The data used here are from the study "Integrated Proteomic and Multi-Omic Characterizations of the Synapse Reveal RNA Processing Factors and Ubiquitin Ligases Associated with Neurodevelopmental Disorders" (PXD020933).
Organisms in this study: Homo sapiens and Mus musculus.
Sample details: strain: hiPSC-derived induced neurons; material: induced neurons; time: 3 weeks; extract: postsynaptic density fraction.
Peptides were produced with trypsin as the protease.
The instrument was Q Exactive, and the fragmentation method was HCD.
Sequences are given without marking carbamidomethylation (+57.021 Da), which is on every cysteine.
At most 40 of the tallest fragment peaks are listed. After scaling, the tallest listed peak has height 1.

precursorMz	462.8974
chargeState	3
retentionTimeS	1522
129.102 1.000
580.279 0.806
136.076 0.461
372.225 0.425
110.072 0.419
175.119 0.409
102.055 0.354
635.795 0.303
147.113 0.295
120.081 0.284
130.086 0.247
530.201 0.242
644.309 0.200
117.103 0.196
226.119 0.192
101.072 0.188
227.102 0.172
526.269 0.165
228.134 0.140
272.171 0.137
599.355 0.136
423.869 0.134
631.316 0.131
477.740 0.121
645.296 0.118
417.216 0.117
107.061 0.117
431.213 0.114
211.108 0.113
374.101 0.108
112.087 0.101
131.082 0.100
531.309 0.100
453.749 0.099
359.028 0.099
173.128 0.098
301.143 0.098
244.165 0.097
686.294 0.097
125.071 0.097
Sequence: NIGWKDYTAYR, probability 0.60
Observed mass: 1385.670 Da
Ion assignments: 112.087 imm R-NH3 | 136.076 imm Y | 175.119 y1 | 211.108 b2-NH3 | 228.134 b2 | 580.279 y9 2+
Apparently also in the isolation window: AHSSM(ox)VGVNLPQK, charge 3, m/z 461.91; its peaks: 147.113 y1 | 372.225 y3 | 530.201 b5 | 599.355 y5 | 686.294 b7